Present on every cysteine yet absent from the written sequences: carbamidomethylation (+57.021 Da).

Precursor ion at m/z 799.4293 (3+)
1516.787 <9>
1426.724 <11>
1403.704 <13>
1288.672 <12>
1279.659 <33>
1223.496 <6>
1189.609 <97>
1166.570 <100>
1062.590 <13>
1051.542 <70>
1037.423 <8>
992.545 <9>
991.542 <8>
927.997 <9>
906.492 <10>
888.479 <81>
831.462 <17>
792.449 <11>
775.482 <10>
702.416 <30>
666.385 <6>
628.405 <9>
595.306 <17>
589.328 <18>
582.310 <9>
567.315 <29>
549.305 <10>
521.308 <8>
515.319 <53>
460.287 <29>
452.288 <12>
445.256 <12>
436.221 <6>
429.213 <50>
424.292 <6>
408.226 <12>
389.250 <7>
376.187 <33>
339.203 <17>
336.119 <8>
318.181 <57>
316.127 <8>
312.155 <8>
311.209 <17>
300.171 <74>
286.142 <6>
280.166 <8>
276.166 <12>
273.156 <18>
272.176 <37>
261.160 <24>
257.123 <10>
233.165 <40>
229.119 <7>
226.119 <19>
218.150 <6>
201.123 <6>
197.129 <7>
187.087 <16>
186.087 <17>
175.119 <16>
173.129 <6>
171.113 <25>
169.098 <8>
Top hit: LWEIPAGLLDVPGENPLHAAQR - confident, 99%
Molecular formula: C109H170N30O31
Calculated mass: 2395.2648 Da
Precursor error: +0.5 ppm
Share of listed intensity explained: 34%
Backbone bonds with an ion: 12 of 21
Source protein: NUDIX hydrolase (OGH68_07670, A0ABY6I303)
Observed mass: 2395.266 Da
Order taken from the database: L1-W2, P5-L8, P12-E14, P16-L17, A19-Q21
Annotated peaks: y1+ 175.119, internal-PAG 226.119, a2+ 272.176, b2+ 300.171, internal-DVP 312.155, internal-IPAG 339.203, b3+ 429.213, y4+ 445.256, internal-PAGLL 452.288, internal-PAGLLD 567.315, y5+ 582.310, y11++ 595.306, y7+ 792.449, y8+ 906.492, y18++ 927.997, y11+ 1189.609, y12+ 1288.672, y13+ 1403.704, y14+ 1516.787

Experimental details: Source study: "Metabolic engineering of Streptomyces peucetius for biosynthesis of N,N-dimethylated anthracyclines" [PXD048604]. The sample was obtained from Streptomyces peucetius subsp. caesius. Proteolysis was carried out with trypsin. For these measurements the instrument was Q Exactive HF and fragmentation was done by HCD.